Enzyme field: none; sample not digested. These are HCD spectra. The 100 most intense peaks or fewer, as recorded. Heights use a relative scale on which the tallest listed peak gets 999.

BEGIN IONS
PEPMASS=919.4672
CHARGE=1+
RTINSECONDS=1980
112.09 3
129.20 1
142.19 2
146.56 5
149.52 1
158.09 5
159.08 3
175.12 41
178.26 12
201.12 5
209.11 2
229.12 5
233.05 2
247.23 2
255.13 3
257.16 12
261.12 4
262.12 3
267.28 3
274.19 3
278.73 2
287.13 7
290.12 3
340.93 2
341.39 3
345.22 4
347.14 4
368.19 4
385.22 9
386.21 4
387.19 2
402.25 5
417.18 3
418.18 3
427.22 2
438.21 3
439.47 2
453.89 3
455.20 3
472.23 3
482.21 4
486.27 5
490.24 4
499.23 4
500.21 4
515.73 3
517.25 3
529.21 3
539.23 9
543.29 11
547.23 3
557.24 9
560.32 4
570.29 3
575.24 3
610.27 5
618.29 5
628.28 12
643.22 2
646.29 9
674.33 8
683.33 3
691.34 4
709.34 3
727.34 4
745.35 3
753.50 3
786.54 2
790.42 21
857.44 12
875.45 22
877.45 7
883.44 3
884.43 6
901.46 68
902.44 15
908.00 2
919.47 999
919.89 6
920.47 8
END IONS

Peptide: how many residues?
Residues: 9.

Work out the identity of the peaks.
175.12 -> y(1) +R, 274.19 -> y(2) +V, 345.22 -> y(3) +A, 402.25 -> y(4) +G, 560.32 -> y(6) +GT, 691.34 -> y(7) +M, 790.42 -> y(8) +V, 229.12 -> b(2) +EV, 417.18 -> b(4) +MG, 646.29 -> b(7) +TGA, 745.35 -> b(8) +V, 385.22 -> y(4)-NH3, 486.27 -> y(5)-NH3, 543.29 -> y(6)-NH3, 674.33 -> y(7)-NH3, 500.21 -> b(5)-H2O, 557.24 -> b(6)-H2O, 628.28 -> b(7)-H2O, 727.34 -> b(8)-H2O, 201.12 -> a(2), 618.29 -> a(7), 901.46 -> precursor-H2O, 902.44 -> precursor-NH3, 919.47 -> precursor, 159.08 -> internal GT, 287.13 -> internal GTGA, 290.12 -> internal MGT, 347.14 -> internal MGTG, 112.09 -> imm. R-NH3, 920.47 -> precursor M+1

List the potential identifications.
EVMGTGAVR
Probability: 99%
Alternatives: -

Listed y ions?
y1, y2, y3, y4, y6, y7 and y8.